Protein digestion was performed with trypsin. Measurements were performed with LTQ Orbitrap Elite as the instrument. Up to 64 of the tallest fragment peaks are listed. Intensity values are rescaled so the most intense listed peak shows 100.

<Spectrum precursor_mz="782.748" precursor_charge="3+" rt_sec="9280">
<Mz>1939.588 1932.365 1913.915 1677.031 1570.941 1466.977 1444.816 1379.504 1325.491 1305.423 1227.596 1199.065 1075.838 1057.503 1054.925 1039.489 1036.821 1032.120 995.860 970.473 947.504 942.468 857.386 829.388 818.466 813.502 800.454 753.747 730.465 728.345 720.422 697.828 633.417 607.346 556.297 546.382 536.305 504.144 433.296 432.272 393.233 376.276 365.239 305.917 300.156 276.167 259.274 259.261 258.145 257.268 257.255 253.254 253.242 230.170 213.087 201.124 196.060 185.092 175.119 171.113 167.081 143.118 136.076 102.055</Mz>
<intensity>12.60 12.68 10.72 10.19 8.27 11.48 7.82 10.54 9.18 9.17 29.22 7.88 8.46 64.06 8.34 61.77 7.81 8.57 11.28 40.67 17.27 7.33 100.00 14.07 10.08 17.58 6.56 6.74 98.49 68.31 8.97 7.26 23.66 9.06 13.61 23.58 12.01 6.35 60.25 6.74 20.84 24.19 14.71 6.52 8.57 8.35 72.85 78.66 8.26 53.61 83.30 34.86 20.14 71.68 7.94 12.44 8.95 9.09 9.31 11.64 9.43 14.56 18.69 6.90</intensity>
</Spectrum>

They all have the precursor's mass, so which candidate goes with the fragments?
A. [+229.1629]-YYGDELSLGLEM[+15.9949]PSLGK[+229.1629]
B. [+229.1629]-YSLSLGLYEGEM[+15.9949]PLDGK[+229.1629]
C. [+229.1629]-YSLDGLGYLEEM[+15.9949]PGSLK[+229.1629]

Answer: A

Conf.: 0.99
Fragment ions:
| m/z | ion |
|---|---|
| 376.276 | y1 +K[+229.1629] |
| 433.296 | y2 +G |
| 546.382 | y3 +L |
| 633.417 | y4 +S |
| 730.465 | y5 +P |
| 393.233 | b1 +[+229.1629]-Y |
| 556.297 | b2 +Y |
| 728.345 | b4 +GD |
| 857.386 | b5 +E |
| 970.473 | b6 +L |
| 1057.503 | b7 +S |
| 813.502 | y6-CH4SO |
| 1039.489 | b7-H2O |
| 365.239 | a1 |
| 829.388 | a5 |
| 143.118 | internal LG-CO |
| 167.081 | internal PS-H2O |
| 171.113 | internal LG |
| 185.092 | internal PS |
| 201.124 | internal LS |
| 258.145 | internal SLG |
| 300.156 | internal GLE |
| 102.055 | immonium E |
| 136.076 | immonium Y |
| 230.170 | cleaved tag |
Likely also present: [+229.1629]-MGLSVTEVTEGYELAC[+57.0215]K[+229.1629], 3+, precursor 782.41. Ions: y2 536.305, y3 607.346, y4 720.422, b6 818.466, b7 947.504